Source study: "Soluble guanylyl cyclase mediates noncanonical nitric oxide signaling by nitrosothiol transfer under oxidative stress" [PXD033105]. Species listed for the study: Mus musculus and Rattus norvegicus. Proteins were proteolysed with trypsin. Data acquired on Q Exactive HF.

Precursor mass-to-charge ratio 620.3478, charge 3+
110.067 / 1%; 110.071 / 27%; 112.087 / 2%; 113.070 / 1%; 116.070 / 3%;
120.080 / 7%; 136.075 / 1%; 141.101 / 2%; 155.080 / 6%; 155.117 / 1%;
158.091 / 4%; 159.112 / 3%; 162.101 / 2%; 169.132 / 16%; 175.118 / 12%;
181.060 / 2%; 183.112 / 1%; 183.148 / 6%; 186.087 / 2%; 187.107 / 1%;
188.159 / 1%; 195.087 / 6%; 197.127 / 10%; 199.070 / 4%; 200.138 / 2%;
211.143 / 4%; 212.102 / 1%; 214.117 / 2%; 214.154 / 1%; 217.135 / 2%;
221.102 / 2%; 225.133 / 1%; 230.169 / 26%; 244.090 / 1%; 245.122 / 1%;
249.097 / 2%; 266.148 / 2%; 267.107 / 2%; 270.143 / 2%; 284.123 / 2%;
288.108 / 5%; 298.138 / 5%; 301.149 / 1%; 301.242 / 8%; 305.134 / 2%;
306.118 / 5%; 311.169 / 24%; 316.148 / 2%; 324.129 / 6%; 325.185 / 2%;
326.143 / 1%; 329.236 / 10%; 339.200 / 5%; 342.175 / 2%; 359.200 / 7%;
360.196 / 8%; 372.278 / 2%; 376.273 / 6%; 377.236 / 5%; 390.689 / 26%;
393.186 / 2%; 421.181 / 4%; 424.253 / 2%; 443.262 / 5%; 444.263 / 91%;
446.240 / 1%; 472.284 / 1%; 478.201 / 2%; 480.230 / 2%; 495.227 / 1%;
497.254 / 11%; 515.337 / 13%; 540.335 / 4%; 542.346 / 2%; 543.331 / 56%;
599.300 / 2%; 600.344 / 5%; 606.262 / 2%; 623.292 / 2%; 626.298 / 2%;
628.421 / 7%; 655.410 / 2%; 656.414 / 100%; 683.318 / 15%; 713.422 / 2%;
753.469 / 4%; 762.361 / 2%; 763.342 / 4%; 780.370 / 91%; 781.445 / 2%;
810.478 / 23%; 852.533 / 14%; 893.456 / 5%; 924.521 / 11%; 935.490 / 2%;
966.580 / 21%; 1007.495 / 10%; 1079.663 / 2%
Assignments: {"656.41": "b4", "780.37": "y7", "444.26": "b2", "543.33": "b3", "110.07": "Imm-H", "390.69": "y7^2", "230.17": "cleaved tag", "311.17": "int. PVN", "966.58": "b7", "169.13": "int. PV-CO", "683.32": "y6", "852.53": "b6", "515.34": "a3", "175.12": "y1", "497.25": "y4", "1007.50": "y9", "197.13": "int. PV", "329.24": "b1", "360.20": "y3", "301.24": "a1", "628.42": "a4", "155.08": "int. PG", "195.09": "int. HG", "183.15": "int. LP-CO", "324.13": "int. GEH", "306.12": "int. GEH-H2O", "893.46": "y8", "211.14": "int. LP", "158.09": "y1-NH3", "753.47": "b5", "763.34": "y7-NH3", "421.18": "int. PGEH", "284.12": "int. PGE", "267.11": "int. EH", "1079.66": "b8", "249.10": "int. EH-H2O", "325.19": "int. NLP", "606.26": "int. PGEHGQ", "214.12": "int. VN", "478.20": "int. PGEHG", "762.36": "y7-H2O", "480.23": "y4-NH3", "626.30": "y5", "112.09": "Imm-R-NH3", "186.09": "int. GQ", "424.25": "int. LPVN"}
Candidates:
  [+229.1629]-VDVLPVNLPGEHGQR, probability 0.99
Precursor error: -2.6 ppm
Protein: Fibronectin (Fn1, P04937)
Protein's organism: Rattus norvegicus
Residues whose order the peaks leave open: G13-Q14